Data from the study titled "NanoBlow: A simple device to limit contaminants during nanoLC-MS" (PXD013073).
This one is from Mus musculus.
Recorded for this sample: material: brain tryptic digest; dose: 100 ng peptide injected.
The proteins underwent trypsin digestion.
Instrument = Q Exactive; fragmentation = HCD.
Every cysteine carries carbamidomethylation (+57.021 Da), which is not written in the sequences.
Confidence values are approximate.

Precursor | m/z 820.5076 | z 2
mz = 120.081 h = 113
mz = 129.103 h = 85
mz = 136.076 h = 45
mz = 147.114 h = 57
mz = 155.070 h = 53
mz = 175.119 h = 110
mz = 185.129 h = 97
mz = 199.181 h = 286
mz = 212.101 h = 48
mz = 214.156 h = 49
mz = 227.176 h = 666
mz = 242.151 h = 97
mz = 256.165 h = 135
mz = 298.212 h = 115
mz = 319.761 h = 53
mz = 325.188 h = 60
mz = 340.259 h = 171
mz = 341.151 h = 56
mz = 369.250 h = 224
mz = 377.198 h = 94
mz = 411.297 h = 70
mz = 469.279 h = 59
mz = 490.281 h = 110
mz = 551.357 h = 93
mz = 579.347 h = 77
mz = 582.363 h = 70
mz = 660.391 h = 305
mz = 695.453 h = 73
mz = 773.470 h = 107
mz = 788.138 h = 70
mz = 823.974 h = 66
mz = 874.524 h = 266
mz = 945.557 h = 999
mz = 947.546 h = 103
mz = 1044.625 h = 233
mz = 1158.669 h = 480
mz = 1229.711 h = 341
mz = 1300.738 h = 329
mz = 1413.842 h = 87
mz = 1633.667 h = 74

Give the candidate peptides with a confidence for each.
LLLAANVATLGLLMAR 99%

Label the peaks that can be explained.
y1 175.119; internal LA 185.129; a2 199.181; b2 227.176; internal LAA 256.165; internal LLA 298.212; b3 340.259; internal LLAA 369.250; y3 377.198; b4 411.297; y4 490.281; b6-NH3 579.347; y6 660.391; b7 695.453; y7 773.470; y8 874.524; y9 945.557; y10 1044.625; y11 1158.669; y12 1229.711; y13 1300.738; y14 1413.842

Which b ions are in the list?
b2, b3, b4 and b7.